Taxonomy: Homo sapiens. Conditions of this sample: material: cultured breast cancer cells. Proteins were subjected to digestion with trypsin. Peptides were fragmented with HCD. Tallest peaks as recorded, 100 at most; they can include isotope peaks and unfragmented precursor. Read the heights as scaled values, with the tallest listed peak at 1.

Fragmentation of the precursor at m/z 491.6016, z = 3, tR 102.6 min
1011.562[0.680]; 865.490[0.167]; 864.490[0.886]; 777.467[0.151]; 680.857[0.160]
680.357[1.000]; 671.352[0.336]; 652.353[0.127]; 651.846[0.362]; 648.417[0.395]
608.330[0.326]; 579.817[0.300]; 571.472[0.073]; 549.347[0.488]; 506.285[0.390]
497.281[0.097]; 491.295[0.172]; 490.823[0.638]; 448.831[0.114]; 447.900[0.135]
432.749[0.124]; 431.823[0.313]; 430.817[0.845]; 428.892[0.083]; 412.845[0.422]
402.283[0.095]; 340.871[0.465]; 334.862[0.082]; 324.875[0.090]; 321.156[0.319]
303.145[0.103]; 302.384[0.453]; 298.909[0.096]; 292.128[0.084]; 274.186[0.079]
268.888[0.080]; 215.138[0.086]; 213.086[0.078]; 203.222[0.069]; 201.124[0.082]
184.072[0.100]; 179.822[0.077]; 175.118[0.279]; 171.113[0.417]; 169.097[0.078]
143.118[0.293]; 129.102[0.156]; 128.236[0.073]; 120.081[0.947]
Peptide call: IGSGFFSEVFKVR (99%)
Mods: none; Molecular formula: C70H105N17O18; Monoisotopic mass: 1471.7823 Da; Precursor error: +0.4 ppm; Matched intensity: 61%; From protein: Dual specificity testis-specific protein kinase 2 (TESK2, Q96S53); Location: 64-76; Observed mass: 1471.783 Da
Annotation: y12²⁺ = 680.357 | imm F = 120.081 | y7 = 864.490 | y8 = 1011.562 | y4 = 549.347 | b2 = 171.113 | y5 = 648.417 | y8²⁺ = 506.285 | y11²⁺ = 651.846 | y12-H2O²⁺ = 671.352 | y10²⁺ = 608.330 | y9²⁺ = 579.817 | a2 = 143.118 | y1 = 175.118 | y7+i = 865.490 | y12²⁺+i = 680.857 | y6 = 777.467 | y11²⁺+i = 652.353 | y7²⁺ = 432.749 | y8-H2O²⁺ = 497.281 | y3 = 402.283 | int SGF = 292.128 | y2 = 274.186